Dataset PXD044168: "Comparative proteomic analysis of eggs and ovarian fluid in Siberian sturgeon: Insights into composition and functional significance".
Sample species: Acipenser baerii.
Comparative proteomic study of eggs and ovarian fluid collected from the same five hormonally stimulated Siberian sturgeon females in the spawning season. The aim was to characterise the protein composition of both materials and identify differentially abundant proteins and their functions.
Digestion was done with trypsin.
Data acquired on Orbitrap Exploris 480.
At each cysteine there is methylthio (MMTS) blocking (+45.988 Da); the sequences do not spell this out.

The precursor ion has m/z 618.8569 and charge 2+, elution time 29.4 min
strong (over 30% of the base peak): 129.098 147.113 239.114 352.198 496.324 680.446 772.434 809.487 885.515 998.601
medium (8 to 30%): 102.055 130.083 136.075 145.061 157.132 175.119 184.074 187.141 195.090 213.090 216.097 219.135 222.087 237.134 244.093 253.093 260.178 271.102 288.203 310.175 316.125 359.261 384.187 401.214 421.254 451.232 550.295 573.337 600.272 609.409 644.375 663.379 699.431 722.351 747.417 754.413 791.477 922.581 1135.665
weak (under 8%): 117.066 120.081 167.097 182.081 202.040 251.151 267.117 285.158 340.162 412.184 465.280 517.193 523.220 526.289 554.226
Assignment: THLIQAGVELR
Probability: 0.99
Mods: none
Chemical formula: C54H93N17O16
Monoisotopic mass: 1235.6986 Da
Precursor mass error: +0.5 ppm
Precursor neutral mass: 1235.699 Da
Residues the ladder does not order: G7-E9
Fragment ions: 102.055 = imm. E, 175.119 = y1+, 239.114 = b2+, 288.203 = y2+, 352.198 = b3+, 465.280 = b4+, 573.337 = y5+, 644.375 = y6+, 754.413 = y7-H2O+, 772.434 = y7+, 885.515 = y8+, 998.601 = y9+, 1135.665 = y10+